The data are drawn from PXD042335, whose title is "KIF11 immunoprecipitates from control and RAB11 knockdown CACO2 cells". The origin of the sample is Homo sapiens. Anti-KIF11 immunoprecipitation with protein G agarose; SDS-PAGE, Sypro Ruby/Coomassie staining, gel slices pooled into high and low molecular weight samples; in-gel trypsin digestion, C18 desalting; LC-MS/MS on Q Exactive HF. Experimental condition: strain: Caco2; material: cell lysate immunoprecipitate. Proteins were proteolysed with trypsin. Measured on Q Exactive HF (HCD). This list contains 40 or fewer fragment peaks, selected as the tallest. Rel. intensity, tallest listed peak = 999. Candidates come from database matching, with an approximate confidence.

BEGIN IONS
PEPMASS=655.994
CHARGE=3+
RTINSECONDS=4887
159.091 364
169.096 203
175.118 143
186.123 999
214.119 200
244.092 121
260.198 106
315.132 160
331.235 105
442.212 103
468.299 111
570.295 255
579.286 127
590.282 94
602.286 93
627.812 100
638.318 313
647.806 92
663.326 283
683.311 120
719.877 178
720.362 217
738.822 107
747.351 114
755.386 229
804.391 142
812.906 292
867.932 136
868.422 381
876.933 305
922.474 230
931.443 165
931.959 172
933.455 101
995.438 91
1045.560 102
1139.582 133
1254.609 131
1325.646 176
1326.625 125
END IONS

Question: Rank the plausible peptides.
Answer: NVQDAIADAEQ(deam)RGEHALK (90%)

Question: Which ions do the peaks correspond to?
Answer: [(260.198, "y2"), (331.235, "y3"), (468.299, "y4"), (1139.582, "y10"), (570.295, "y10²⁺"), (1254.609, "y11"), (627.812, "y11²⁺"), (1325.646, "y12"), (663.326, "y12²⁺"), (719.877, "y13²⁺"), (755.386, "y14²⁺"), (812.906, "y15²⁺"), (876.933, "y16²⁺"), (214.119, "b2"), (922.474, "y8-NH3"), (804.391, "y15-NH3²⁺"), (867.932, "y16-H2O²⁺"), (868.422, "y16-NH3²⁺"), (647.806, "b12-H2O²⁺"), (186.123, "a2"), (244.092, "QD internal"), (315.132, "QDA internal")]

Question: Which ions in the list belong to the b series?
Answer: b2.

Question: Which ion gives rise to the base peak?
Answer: Peak m/z 186.123 -> a2: the first 2 residues (NV), charge 1+, minus CO.